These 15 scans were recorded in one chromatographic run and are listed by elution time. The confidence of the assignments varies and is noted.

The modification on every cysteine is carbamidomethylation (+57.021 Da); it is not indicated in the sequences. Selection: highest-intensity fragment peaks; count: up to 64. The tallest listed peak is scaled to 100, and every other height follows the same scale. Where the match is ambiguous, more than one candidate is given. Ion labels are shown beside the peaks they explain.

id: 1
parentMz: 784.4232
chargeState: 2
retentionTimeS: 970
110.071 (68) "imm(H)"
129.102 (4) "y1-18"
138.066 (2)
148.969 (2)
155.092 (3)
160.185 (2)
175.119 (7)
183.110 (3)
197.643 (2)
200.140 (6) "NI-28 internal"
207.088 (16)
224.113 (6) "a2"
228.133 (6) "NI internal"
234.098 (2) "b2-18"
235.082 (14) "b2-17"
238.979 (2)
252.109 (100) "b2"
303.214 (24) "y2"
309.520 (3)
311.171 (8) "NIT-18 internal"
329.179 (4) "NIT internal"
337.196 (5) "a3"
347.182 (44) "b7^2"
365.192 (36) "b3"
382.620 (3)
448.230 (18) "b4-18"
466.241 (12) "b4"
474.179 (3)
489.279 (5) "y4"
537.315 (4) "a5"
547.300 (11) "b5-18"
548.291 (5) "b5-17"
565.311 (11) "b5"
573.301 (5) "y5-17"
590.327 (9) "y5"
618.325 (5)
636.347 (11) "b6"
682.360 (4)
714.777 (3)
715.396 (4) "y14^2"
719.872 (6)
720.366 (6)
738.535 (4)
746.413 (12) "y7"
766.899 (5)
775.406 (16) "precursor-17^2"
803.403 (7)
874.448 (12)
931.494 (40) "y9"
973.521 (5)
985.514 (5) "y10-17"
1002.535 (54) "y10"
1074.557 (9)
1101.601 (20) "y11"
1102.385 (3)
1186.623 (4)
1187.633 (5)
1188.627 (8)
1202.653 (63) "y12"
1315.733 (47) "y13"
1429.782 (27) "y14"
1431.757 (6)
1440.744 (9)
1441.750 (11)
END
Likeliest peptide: HNITVAGQGVTADRK at M+1 0.99
Bond coverage: 11 of 14; Species: Pseudoramibacter alactolyticus; Neutral mass: 1566.832 Da (M+1 peak)

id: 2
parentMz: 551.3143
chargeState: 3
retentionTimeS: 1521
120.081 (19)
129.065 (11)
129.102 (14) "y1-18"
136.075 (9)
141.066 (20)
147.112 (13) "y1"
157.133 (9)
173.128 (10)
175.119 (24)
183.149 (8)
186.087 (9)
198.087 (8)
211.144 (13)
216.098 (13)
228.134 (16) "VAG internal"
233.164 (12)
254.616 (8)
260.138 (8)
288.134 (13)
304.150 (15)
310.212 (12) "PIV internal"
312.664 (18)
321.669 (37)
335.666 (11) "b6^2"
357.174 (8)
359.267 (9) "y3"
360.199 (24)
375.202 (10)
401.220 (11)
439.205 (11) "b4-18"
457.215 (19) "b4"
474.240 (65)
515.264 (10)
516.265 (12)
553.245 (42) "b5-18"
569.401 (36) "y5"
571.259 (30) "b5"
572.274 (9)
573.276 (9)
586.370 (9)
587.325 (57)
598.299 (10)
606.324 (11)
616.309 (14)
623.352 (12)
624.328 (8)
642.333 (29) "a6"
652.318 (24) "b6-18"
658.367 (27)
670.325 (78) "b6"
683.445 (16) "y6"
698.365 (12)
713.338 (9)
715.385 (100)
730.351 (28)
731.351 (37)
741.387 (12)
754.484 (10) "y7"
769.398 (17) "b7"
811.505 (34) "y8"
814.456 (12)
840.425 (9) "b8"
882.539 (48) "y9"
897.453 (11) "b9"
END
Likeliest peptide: EGNRNVVAGANPIVLK at M+1 0.99
Bond coverage: 10 of 15; Species: Pseudoramibacter alactolyticus; Neutral mass: 1650.921 Da (M+1 peak)

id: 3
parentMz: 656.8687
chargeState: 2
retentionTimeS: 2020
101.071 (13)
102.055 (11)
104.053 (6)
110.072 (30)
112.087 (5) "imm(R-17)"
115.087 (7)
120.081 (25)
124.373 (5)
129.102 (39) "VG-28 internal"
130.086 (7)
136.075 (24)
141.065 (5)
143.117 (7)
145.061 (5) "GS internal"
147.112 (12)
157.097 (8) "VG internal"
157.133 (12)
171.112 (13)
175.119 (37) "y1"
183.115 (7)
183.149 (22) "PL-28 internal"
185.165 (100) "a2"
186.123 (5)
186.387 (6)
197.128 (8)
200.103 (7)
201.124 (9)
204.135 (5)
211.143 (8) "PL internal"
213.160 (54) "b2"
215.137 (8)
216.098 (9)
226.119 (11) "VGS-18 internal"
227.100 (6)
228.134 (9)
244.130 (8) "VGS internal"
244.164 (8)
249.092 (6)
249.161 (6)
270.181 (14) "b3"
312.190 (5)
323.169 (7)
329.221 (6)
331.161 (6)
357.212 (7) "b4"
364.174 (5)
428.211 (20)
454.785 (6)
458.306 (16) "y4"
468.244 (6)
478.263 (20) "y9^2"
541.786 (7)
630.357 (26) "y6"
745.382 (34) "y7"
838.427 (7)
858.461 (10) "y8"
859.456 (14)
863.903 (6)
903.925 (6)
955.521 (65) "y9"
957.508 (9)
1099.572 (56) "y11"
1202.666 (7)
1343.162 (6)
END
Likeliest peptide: LVGSPLDGDVIAR at M+1 0.99
Bond coverage: 8 of 12; Species: Pseudoramibacter alactolyticus; Neutral mass: 1311.723 Da (M+1 peak)

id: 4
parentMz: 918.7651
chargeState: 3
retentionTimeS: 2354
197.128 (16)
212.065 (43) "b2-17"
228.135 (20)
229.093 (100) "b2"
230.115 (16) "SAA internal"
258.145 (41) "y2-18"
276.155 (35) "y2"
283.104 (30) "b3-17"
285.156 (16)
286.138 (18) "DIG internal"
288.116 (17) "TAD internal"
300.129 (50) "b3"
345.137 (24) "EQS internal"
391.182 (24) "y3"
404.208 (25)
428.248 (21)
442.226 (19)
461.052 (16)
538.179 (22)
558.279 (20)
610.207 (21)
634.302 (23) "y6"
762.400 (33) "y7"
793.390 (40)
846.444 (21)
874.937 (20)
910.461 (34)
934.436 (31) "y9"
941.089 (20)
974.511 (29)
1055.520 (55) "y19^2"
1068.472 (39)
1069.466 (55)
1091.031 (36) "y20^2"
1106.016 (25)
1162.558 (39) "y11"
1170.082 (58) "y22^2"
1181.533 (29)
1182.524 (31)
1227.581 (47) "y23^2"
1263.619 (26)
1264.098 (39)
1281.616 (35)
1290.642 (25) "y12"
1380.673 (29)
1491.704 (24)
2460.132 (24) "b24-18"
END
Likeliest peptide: NNADSAAYQAEQSLKDIGDKATADEK at M+1 0.90
Bond coverage: 12 of 25; Species: Pseudoramibacter alactolyticus; Neutral mass: 2753.273 Da (M+1 peak)

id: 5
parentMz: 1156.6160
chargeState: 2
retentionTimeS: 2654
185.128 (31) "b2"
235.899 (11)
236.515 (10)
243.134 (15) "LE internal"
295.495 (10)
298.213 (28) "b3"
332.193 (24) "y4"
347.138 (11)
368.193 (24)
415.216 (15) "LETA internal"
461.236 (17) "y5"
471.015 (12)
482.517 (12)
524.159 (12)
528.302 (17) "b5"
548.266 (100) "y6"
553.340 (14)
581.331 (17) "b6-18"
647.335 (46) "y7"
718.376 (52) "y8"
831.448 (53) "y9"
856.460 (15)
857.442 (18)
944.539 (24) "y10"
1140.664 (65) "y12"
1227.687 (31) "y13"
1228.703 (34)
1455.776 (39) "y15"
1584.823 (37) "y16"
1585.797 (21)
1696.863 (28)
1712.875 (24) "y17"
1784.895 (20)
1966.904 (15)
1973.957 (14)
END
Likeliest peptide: AILETAQENNSPVILAVSEGAGK at M+1 0.99
Bond coverage: 15 of 22; Species: Pseudoramibacter alactolyticus; Neutral mass: 2311.217 Da (M+1 peak)

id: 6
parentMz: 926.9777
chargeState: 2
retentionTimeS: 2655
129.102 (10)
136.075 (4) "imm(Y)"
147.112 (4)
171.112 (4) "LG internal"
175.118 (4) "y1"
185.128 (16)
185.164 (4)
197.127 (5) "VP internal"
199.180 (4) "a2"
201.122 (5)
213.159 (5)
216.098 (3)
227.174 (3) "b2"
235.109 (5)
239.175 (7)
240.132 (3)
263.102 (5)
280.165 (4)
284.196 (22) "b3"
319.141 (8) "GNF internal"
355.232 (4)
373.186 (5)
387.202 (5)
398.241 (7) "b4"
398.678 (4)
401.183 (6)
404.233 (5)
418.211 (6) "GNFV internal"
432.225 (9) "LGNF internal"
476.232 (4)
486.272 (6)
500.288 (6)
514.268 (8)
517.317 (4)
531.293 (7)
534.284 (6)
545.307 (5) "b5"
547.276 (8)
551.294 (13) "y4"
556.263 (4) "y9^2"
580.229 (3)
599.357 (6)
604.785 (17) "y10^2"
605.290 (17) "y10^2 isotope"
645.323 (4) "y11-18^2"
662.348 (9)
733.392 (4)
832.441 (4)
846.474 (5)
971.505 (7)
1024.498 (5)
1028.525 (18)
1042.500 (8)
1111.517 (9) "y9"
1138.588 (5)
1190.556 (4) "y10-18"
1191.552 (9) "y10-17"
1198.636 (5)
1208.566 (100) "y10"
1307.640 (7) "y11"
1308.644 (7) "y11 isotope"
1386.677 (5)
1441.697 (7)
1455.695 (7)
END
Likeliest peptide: ILGNFVPPYNADVYNR at M+1 0.99
Bond coverage: 8 of 15; Species: Pseudoramibacter alactolyticus; Neutral mass: 1851.941 Da (M+1 peak)

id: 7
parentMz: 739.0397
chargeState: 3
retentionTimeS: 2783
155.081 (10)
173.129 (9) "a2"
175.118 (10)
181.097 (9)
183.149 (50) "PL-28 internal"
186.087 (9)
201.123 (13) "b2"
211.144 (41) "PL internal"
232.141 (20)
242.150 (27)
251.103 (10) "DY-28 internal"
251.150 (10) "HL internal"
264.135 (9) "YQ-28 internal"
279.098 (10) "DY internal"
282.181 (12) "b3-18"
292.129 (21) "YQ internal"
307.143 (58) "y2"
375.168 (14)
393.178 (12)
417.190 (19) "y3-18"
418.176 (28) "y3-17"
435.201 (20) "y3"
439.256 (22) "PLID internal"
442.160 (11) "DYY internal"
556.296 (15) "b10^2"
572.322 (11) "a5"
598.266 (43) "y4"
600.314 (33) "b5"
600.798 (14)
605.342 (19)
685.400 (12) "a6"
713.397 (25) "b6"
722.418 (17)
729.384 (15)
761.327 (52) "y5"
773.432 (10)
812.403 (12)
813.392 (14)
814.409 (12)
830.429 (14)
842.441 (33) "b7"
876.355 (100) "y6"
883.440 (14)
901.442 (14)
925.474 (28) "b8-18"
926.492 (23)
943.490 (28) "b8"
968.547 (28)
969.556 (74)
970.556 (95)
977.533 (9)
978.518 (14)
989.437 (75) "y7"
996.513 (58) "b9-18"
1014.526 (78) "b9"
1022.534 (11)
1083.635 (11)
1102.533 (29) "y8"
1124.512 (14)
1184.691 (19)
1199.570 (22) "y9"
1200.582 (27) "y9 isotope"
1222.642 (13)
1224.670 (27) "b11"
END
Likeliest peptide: LSVYHLETAPLIDYYQCK at M+2 0.99
Bond coverage: 13 of 17; Species: Pseudoramibacter alactolyticus; Neutral mass: 2214.097 Da (M+2 peak)

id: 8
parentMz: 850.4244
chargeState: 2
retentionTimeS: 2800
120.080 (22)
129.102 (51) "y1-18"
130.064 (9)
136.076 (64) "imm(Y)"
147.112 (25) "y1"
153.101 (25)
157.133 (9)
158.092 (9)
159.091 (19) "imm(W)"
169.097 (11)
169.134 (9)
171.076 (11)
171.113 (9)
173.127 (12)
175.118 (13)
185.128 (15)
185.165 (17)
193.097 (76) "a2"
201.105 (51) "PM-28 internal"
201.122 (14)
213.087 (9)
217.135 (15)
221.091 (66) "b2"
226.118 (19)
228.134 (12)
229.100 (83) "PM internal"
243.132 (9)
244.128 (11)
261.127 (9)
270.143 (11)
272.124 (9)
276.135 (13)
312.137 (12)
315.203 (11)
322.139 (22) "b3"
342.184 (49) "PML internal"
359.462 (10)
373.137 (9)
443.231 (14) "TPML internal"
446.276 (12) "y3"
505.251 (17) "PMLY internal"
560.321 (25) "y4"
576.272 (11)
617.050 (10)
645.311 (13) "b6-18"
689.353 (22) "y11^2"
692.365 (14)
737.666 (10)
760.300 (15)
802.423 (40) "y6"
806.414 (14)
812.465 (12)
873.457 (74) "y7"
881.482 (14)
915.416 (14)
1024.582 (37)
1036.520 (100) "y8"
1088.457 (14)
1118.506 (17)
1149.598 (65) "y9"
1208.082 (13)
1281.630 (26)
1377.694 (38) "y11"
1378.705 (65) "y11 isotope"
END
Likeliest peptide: GYTPMLYANQNWLK at M+1 0.99
Bond coverage: 9 of 13; Species: Pseudoramibacter alactolyticus; Neutral mass: 1698.834 Da (M+1 peak)

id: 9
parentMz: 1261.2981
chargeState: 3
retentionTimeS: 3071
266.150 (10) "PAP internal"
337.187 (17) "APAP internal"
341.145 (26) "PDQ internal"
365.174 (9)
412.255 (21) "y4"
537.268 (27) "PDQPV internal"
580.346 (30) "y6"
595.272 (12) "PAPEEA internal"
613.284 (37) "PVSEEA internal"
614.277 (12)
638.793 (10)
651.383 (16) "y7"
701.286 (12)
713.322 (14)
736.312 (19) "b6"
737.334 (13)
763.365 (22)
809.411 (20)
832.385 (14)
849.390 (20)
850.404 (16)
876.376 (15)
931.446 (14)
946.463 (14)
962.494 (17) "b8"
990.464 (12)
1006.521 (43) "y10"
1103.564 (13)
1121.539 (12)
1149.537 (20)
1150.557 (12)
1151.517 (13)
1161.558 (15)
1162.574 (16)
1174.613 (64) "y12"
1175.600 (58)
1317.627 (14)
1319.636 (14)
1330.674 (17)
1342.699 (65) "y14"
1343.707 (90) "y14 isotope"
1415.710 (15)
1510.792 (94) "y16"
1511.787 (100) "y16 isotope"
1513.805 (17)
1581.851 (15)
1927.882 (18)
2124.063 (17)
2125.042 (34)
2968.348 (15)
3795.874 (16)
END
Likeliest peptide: SNLEEYLLSAPDQPVPVSEEAPAPAPAPEEAPAPAPK at M+3 0.85; SNLEEYLLSAPDQ[Deamidated]PVPVSEEAPAPAPAPEEAPAPAPK at M+2 0.05
Bond coverage: 9 of 36; Species: Pseudoramibacter alactolyticus; Neutral mass: 3780.872 Da (M+3 peak)

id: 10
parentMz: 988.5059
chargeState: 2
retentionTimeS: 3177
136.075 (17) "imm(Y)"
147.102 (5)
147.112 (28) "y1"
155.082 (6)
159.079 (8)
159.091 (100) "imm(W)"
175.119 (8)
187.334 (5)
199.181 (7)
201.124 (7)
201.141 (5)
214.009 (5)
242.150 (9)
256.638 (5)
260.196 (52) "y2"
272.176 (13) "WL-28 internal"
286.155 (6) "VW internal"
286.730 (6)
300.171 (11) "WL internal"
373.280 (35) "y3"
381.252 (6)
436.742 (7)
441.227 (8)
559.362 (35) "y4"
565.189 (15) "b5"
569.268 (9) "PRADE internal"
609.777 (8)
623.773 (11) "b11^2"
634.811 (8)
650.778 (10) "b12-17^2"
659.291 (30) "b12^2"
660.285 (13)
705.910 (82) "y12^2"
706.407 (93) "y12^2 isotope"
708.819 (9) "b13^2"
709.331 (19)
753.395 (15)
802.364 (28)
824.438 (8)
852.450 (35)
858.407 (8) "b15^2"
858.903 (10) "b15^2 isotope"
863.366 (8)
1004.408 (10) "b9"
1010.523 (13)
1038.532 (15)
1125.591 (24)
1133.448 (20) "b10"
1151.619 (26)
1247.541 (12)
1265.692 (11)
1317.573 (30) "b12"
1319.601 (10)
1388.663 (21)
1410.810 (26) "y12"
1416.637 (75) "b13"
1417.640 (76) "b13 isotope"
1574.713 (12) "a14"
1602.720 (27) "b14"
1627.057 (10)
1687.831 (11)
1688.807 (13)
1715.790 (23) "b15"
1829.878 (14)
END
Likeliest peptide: YGNDDPRADEIAVWLLK at M+1 0.99
Bond coverage: 9 of 16; Species: Pseudoramibacter alactolyticus; Neutral mass: 1974.997 Da (M+1 peak)

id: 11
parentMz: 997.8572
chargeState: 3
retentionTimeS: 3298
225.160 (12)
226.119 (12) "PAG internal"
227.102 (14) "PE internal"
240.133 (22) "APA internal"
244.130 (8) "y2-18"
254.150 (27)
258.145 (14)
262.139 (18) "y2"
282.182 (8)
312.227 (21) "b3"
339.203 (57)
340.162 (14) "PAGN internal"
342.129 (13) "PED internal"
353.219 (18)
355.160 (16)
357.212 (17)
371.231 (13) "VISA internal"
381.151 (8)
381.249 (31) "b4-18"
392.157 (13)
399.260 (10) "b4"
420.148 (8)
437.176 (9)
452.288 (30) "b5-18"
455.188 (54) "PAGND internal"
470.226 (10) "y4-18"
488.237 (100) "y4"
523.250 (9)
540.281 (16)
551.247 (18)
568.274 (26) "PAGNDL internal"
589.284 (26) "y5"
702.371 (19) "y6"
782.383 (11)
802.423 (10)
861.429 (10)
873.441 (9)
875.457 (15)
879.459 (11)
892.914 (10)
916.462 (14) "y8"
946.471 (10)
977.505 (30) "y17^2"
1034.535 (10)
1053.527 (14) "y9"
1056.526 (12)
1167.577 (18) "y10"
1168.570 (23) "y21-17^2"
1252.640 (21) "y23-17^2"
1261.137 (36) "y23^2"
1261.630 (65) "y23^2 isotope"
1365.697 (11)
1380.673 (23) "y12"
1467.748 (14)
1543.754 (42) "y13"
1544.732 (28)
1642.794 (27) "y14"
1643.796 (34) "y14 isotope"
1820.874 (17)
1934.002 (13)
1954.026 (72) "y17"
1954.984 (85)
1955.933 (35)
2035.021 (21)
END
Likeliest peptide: VVISAPAGNDLPTIVYNVNHDVLTPEDK at M+1 0.95
Bond coverage: 14 of 27; Species: Pseudoramibacter alactolyticus; Neutral mass: 2990.550 Da (M+1 peak)

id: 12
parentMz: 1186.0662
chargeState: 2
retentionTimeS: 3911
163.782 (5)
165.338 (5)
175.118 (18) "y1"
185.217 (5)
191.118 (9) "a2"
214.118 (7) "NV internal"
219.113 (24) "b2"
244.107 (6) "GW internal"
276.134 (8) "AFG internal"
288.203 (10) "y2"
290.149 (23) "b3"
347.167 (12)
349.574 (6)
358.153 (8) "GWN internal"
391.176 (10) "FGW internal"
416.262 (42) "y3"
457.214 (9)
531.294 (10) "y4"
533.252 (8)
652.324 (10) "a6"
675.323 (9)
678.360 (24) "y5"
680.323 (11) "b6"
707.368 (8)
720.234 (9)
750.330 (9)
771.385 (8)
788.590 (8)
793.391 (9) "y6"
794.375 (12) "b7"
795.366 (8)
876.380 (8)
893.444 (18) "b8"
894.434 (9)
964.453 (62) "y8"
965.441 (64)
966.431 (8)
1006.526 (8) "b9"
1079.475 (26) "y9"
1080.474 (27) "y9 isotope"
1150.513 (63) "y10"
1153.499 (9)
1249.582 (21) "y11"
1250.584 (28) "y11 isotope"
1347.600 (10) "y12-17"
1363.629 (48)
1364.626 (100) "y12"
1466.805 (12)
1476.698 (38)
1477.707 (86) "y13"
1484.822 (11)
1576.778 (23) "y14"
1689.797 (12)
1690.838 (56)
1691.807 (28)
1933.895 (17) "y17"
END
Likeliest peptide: FAAFGWNVIN[Deamidated]VADGNDFDQLR at M+1 0.90
Bond coverage: 17 of 20; Species: Pseudoramibacter alactolyticus; Neutral mass: 2370.118 Da (M+1 peak)

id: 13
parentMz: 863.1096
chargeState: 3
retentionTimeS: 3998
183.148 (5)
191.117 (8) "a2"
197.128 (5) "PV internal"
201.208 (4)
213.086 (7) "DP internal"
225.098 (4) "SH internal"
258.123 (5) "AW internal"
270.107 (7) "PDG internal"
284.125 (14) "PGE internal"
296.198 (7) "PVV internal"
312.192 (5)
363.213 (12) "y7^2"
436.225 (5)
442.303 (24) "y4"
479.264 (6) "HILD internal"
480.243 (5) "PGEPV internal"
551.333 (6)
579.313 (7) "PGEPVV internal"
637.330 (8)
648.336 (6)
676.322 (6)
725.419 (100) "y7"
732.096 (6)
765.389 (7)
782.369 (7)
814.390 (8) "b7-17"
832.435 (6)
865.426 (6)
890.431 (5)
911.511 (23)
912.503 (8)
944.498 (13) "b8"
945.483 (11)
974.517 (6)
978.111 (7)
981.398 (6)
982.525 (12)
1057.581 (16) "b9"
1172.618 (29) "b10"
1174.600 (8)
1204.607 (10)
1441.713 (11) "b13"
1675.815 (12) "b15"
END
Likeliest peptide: AFQFLSHILDPDGYAWPGEPVVK at M+1 0.90
Bond coverage: 7 of 22; Species: Pseudoramibacter alactolyticus; Neutral mass: 2586.307 Da (M+1 peak)

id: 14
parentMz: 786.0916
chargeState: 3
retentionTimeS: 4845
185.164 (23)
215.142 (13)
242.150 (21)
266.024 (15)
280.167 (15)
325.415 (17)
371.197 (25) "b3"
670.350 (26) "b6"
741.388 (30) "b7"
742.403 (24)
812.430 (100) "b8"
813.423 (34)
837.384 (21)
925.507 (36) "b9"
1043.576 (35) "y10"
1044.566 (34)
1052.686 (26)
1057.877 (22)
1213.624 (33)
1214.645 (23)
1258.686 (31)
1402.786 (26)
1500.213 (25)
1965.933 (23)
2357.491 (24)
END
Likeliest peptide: RVDAVEAAITADVNDALDLLAAK at M+2 0.85
Bond coverage: 6 of 22; Species: Pseudoramibacter alactolyticus; Neutral mass: 2355.253 Da (M+2 peak)

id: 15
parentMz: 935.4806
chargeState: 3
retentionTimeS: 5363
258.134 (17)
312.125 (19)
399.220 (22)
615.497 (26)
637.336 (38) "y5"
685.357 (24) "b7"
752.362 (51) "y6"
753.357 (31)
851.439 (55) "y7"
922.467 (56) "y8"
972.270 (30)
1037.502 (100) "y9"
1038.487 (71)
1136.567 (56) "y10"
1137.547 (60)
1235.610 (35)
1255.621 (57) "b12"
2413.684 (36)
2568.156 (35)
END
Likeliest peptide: ALN[Deamidated]ALNSQVLDDLEAVVDAVDYDAIR at M+1 0.45; ALNALN[Deamidated]SQVLDDLEAVVDAVDYDAIR at M+1 0.35; ALNALNSQVLDDLEAVVDAVDYDAIR at M+2 0.10
Species: Pseudoramibacter alactolyticus; Neutral mass: 2803.420 Da (M+1 peak)

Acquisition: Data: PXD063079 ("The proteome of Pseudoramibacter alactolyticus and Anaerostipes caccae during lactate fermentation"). The study covers Anaerostipes caccae and Pseudoramibacter alactolyticus. Mid-exponential cell pellets lysed by bead beating in deoxycholate/B-PER, TCA precipitation, reduction/alkylation, trypsin digestion, C18 tip cleanup; label-free nanoLC-MS/MS on Q Exactive, C18, positive mode, Top10 DDA. Sample conditions: material: cells; time: mid-exponential phase. The proteins underwent trypsin digestion. Note that the data were acquired on Q Exactive with HCD fragmentation.